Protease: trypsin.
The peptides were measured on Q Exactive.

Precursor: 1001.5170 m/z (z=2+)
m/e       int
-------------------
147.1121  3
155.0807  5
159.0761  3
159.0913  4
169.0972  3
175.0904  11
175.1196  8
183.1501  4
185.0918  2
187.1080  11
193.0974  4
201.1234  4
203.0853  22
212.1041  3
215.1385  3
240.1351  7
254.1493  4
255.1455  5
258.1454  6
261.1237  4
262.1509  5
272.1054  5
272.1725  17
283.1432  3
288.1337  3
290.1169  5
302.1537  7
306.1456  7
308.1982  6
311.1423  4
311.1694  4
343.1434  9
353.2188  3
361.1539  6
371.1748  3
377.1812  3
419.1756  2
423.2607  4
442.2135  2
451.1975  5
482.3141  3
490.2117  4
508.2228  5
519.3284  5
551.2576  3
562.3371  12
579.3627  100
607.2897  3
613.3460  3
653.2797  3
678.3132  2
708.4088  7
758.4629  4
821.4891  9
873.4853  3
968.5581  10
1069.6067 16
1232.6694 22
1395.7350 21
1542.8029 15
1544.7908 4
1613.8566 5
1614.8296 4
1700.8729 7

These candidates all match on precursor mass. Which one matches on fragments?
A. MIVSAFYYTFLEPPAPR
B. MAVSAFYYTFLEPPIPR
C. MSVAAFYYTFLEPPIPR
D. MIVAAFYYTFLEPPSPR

B

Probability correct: 0.99
Fragment assignments: 579.3627 y5+, 203.0853 b2+, 1232.6694 y10+, 1395.7350 y11+, 272.1725 y2+, 1069.6067 y9+, 1542.8029 y12+, 562.3371 y5-NH3+, 187.1080 internal VS, 175.0904 a2+, 968.5581 y8+, 821.4891 y7+, 175.1196 y1+, 708.4088 y6+, 240.1351 internal AVS-H2O, 1700.8729 y14+, 302.1537 b3+, 306.1456 internal SAF, 308.1982 internal PPI, 258.1454 internal AVS, 255.1455 y2-NH3+, 311.1423 internal FY, 371.1748 b4-H2O+, 159.0761 internal SA, 607.2897 b6+, 169.0972 internal VS-H2O, 482.3141 y4+, 283.1432 internal FY-CO, 288.1337 internal SAF-H2O, 442.2135 b5-H2O+